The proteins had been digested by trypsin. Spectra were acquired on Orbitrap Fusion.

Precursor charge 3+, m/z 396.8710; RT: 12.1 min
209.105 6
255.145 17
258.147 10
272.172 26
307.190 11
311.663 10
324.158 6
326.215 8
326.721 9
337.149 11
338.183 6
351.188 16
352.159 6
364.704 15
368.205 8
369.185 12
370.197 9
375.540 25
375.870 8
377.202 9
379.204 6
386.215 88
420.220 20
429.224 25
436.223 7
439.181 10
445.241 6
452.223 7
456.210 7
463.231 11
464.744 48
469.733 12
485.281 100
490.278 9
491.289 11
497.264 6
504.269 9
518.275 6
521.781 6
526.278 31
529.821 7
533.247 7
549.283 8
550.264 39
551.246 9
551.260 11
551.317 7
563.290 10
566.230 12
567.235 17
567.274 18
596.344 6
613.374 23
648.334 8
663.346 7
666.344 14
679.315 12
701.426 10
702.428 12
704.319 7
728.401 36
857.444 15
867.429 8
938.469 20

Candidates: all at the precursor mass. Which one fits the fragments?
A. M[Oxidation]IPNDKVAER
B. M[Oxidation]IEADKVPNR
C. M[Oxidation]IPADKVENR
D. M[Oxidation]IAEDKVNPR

Answer D: M[Oxidation]IAEDKVNPR.

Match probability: 0.99
Fragment ions:
y2-NH3	255.145
y2	272.172
y5^2	307.190
y6^2	364.704
y3-H2O	368.205
y3-NH3	369.185
prec-CH4SO^3	375.540
y3	386.215
y7-H2O^2	420.220
y7^2	429.224
y8^2	464.744
y4	485.281
y5-NH3	596.344
y5	613.374
b6	704.319
y6	728.401
y7	857.444